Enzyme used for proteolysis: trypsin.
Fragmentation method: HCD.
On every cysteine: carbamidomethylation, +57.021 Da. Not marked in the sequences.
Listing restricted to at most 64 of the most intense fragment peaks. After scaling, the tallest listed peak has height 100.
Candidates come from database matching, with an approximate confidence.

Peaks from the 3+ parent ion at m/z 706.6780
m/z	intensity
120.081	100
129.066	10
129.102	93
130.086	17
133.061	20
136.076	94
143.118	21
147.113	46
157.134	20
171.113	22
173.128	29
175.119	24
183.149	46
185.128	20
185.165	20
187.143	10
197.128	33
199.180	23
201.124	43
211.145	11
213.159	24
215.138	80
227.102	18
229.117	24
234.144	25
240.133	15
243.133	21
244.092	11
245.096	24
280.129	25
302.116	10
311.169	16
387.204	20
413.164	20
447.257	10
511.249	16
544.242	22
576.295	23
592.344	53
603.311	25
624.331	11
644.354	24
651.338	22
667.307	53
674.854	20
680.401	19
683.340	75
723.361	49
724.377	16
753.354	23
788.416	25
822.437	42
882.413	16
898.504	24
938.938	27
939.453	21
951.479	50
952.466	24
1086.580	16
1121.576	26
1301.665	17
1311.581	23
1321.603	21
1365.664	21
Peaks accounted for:
147.113: y1+
234.144: y2+
447.257: y4+
576.295: y5+
723.361: y6+
822.437: y7+
951.479: y8+
1121.576: y10+
1365.664: y12+
683.340: y12++
788.416: y14++
129.066: b2+
244.092: b3+
753.354: b8+
129.102: y1-H2O+
130.086: y1-NH3+
1301.665: y12-CH4SO+
651.338: y12-CH4SO++
302.116: PM[Oxidation]G internal
544.242: PM[Oxidation]GLE internal
120.081: imm. F
Match: GADNGQPIPM[Oxidation]GLEVFENVSK - secure, 99%
Modified residues: oxidation on M10
Elemental formula: C91H144N24O32S
Monoisotopic mass: 2117.0099 Da
Error: +1.1 ppm
Explained intensity: 39%
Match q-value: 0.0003
Measured neutral mass: 2117.012 Da
Order not fixed by the main ion series: G1-A2, N4-Q6, P7-I8, P9-M10, G11-L12, N17-V18